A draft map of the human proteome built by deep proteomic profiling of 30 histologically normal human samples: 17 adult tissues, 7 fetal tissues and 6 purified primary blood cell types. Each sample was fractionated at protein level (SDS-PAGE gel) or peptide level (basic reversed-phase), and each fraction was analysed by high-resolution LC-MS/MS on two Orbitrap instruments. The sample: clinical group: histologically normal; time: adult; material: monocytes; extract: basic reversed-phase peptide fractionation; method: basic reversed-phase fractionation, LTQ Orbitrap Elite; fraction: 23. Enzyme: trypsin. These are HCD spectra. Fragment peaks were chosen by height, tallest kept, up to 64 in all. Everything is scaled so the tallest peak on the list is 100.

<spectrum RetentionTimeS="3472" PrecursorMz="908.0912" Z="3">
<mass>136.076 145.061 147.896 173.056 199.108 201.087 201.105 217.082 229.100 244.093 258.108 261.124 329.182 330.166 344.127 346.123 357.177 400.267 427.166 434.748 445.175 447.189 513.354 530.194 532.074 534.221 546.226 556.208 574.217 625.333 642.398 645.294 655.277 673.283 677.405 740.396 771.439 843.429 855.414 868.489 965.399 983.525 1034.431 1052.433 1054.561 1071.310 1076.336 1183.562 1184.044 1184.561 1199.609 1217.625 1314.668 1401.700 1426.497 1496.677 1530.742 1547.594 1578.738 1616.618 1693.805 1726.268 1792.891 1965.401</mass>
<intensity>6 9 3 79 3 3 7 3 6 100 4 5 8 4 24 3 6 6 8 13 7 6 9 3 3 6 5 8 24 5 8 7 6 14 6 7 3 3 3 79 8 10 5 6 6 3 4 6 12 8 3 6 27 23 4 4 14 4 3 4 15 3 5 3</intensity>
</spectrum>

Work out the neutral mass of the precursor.
It is 2721.252 Da, since (m/z − 1.00728) × 3 gives that value.

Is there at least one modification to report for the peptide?
Yes, record carbamylation on the N-terminus.

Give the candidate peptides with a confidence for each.
[+43.0058]-EALPMDTEVYESPYADPEEIRPK
Confidence: 0.99

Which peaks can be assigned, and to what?
400.27 [y_3] | 513.35 [y_4] | 642.40 [y_5] | 771.44 [y_6] | 868.49 [y_7] | 434.75 [y_7^2] | 983.53 [y_8] | 1054.56 [y_9] | 1217.63 [y_10] | 1314.67 [y_11] | 1401.70 [y_12] | 1530.74 [y_13] | 1693.81 [y_14] | 1792.89 [y_15] | 173.06 [b_1] | 244.09 [b_2] | 357.18 [b_3] | 1199.61 [y_10-18] | 145.06 [a_1] | 329.18 [a_3] | 201.11 [int(PM-28)] | 217.08 [int(DT)] | 229.10 [int(PM)] | 261.12 [int(PY)] | 330.17 [int(TEV)] | 344.13 [int(PMD)] | 346.12 [int(DTE)] | 445.18 [int(PMDT)] | 447.19 [int(PYAD)] | 574.22 [int(PMDTE)] | 625.33 [int(PEEIR)] | 673.28 [int(PMDTEV)] | 136.08 [Imm-Y]

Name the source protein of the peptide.
Tyrosine-protein kinase SYK (SYK, P43405), residues 339 to 361.